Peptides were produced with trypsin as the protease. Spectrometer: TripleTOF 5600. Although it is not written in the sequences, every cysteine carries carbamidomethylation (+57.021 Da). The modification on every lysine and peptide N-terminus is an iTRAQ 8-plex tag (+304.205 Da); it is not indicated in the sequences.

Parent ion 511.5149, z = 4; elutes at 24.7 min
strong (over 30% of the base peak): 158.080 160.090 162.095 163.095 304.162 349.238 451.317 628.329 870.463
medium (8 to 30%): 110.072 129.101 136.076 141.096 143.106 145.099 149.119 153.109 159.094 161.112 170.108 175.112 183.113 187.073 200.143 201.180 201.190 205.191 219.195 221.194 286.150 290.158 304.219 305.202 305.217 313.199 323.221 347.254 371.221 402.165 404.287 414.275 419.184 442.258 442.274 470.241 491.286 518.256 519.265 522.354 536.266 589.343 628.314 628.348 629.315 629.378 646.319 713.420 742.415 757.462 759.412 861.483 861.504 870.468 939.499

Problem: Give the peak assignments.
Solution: [(110.07, "H immonium"), (286.15, "y2-H2O"), (304.16, "y2"), (371.22, "b4^2"), (402.17, "y3-NH3"), (414.28, "a1"), (419.18, "y3"), (442.27, "b1"), (470.24, "b6-H2O^2"), (518.26, "y4"), (536.27, "b7^2"), (628.31, "y5-H2O"), (628.33, "b3"), (646.32, "y5"), (759.41, "y6"), (870.46, "b5"), (939.50, "b6-H2O")]

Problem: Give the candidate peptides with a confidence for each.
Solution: HGEIESNVNLQVDER
How sure: near certain
Also possible: none in contention

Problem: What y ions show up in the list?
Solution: y2, y3, y4, y5 and y6.

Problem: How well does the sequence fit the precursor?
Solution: With a calculated m/z of 511.5157, the error comes to -1.5 ppm.